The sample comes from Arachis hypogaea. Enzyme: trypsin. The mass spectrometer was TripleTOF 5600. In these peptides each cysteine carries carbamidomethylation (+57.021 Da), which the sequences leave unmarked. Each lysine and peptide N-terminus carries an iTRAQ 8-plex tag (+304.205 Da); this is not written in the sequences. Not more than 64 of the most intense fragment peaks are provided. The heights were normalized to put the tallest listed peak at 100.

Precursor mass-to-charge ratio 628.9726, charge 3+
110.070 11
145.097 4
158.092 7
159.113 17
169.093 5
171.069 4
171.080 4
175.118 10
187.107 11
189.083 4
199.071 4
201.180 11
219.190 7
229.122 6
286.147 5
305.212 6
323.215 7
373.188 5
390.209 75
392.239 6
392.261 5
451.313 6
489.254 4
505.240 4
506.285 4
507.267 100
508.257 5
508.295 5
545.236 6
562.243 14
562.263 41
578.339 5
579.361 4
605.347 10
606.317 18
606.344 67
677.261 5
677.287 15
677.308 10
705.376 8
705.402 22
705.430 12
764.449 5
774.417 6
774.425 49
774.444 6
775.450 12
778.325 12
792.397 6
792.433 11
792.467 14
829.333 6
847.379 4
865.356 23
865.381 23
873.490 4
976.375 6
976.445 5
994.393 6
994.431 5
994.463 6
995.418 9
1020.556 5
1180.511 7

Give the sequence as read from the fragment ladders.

With m/z 628.9726 and charge 3+, the precursor has a neutral mass of 1883.896 Da.

For the y series, read from the C-terminus and start from water plus a proton (19.018):
y1 175.118: +156.100 = R
y 390.209: +215.091 = a mass that would fit N + T, or Q + S
y 505.240: +115.031 = a gap consistent with D
y 562.263: +57.023 = G
y 677.287: +115.024 = D
y 778.325: +101.038 = T
y 865.356: +87.031 = S
y 994.393: +129.037 = E
y 1180.511: +186.118 = a mass that would fit S + V
Beyond the last y ion, up to the whole peptide (MH+): 704.39 = a stretch that the mass alone does not identify

Start at 1.007 (a proton) and follow the b series from the N-terminus:
b1 392.239: +391.232 = S with the terminal +304.21
b2 507.267: +115.028 = D
b3 606.344: +99.077 = V
b4 705.402: +99.058 = V
b5 792.433: +87.031 = S
b7 1020.556: +228.123 = a mass that would fit D + L/I, or E + V

b 792.433 plus y 994.393 differs from the neutral mass plus two protons by 99.08 = V

Partial sequence: SDVVSVESTDG[115.031][215.091]R.

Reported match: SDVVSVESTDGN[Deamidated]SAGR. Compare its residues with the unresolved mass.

115.031 Da is N[Deamidated], whose residues add up to 115.027.
215.091 Da is SAG, whose residues add up to 215.091.
Calculated mass 1883.902 Da; observed 1883.896 Da.

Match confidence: very high, 99%
Assignments: y1+ +R (175.118) | y4+ +SAG (390.209) | y5+ +N[Deamidated] (505.240) | y6+ +G (562.263) | y7+ +D (677.287) | y8+ +T (778.325) | y9+ +S (865.356) | y10+ +E (994.393) | y12+ +SV (1180.511) | b1+ +S (392.239) | b2+ +D (507.267) | b3+ +V (606.344) | b4+ +V (705.402) | b5+ +S (792.433) | b7+ +VE (1020.556) | y1-NH3+ (158.092) | y3-NH3+ (286.147) | y4-NH3+ (373.188) | y6-NH3+ (545.236) | b2-H2O+ (489.254) | b5-H2O+ (774.425) | b6-H2O+ (873.490) | a3+ (578.339) | int VS-CO (159.113) | int VS (187.107) | tag ion (305.212)